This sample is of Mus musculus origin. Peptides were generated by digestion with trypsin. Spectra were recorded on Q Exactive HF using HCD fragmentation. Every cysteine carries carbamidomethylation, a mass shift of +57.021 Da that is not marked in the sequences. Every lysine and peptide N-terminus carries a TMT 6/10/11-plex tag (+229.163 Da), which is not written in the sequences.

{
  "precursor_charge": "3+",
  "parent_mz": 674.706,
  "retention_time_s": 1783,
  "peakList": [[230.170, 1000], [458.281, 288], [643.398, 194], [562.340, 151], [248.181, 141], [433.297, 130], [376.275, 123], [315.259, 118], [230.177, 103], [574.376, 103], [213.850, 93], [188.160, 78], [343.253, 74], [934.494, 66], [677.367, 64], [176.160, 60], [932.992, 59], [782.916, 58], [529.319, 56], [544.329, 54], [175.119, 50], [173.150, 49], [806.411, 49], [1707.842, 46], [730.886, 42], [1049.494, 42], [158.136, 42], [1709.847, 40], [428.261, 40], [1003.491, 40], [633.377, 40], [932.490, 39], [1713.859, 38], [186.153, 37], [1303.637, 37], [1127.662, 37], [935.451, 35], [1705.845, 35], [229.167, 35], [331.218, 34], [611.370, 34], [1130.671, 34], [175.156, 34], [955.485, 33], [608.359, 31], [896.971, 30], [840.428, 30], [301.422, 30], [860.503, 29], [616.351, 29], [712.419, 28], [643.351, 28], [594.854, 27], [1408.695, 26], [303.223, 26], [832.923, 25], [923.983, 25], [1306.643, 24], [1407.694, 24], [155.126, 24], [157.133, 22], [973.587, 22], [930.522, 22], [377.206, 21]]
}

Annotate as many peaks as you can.
376.275  y(1)
433.297  y(2)
562.340  y(3)
677.367  y(4)
806.411  y(5)
935.451  y(6)
1049.494  y(7)
782.916  y(10) 2+
840.428  y(11) 2+
343.253  b(1)
458.281  b(2)
529.319  b(3)
616.351  b(4)
544.329  b(6) 2+
730.886  b(9) 2+
315.259  a(1)
230.170  whole tag

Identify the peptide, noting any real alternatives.
IDASKNEEDEGK
Confidence: secure

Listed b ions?
b1, b2, b3, b4, b6 and b9.